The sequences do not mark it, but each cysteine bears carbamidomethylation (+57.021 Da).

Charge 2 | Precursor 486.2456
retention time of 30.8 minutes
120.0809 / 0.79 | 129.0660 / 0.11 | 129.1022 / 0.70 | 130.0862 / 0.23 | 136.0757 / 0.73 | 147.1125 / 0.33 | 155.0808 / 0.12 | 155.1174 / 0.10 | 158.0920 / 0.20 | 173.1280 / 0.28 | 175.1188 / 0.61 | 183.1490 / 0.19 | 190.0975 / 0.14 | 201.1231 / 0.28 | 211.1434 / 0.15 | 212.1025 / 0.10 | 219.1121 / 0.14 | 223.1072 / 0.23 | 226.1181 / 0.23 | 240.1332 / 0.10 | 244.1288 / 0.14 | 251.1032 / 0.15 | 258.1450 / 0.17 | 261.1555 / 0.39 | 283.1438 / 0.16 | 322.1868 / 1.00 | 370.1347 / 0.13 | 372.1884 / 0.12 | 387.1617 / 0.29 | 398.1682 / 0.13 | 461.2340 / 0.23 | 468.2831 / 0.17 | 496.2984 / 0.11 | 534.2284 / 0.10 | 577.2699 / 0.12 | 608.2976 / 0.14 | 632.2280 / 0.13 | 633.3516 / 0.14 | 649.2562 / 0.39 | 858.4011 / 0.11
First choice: ISYFAENK [99%]
Modifications: none; Elemental formula: C45H66N10O14; Calculated monoisotopic mass: 970.4760 Da; Bond coverage: 6 of 7; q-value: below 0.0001; Protein: Pyridoxal phosphate homeostasis protein (PMI0336, B4EUR8)
What each peak is: {"imm(F)": 120.0809, "y1-H2O": 129.1022, "y1-NH3": 130.0862, "imm(Y)": 136.0757, "y1": 147.1125, "a2": 173.1280, "b2": 201.1231, "y2-NH3": 244.1288, "y2": 261.1555, "y3-H2O": 372.1884, "int. SYF": 398.1682, "y4": 461.2340, "y5": 608.2976, "y7": 858.4011}

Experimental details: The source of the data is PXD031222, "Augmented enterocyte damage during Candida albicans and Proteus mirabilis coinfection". Organisms in this study: Candida albicans and Proteus mirabilis HI4320. Experimental condition: strain: HI4320; medium: KBM cell culture medium; treatment: none (unconditioned medium); time: 5 h. enzyme=trypsin. Acquired on Q Exactive HF.